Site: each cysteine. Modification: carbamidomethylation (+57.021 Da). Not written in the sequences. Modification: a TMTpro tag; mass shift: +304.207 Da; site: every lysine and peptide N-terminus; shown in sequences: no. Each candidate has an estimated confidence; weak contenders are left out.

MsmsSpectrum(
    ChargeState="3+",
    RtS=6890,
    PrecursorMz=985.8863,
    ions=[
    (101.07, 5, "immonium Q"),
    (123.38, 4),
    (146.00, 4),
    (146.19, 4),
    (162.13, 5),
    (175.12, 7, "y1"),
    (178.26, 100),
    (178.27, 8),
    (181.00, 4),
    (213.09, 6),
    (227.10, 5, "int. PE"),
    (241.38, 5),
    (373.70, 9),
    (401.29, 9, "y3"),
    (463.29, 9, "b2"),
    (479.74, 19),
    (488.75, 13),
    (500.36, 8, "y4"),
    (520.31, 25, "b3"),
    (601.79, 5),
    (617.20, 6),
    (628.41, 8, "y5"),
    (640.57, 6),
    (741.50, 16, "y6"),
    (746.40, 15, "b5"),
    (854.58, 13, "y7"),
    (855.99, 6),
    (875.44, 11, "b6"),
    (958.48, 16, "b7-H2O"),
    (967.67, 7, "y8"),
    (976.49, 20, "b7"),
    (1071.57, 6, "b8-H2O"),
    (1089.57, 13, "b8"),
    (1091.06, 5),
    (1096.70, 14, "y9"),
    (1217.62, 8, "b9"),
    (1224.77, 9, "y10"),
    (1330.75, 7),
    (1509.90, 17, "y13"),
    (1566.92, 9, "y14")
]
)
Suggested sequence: SAGPEETLQATGPTSQELLLQVLLR
Certainty: 0.99
Mods: only the fixed ones; Formula: C123[13C]7H220N32[15N]2O43; Calculated monoisotopic mass: 2954.6249 Da; Precursor mass error: +4.1 ppm; Protein's organism: Mus musculus

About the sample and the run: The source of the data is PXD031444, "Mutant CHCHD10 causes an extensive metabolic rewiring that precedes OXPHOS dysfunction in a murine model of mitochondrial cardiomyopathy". The sample originates from Mus musculus. Experimental condition: material: heart. Enzyme used for proteolysis: trypsin. Which instrument and fragmentation? Orbitrap Fusion Lumos and HCD.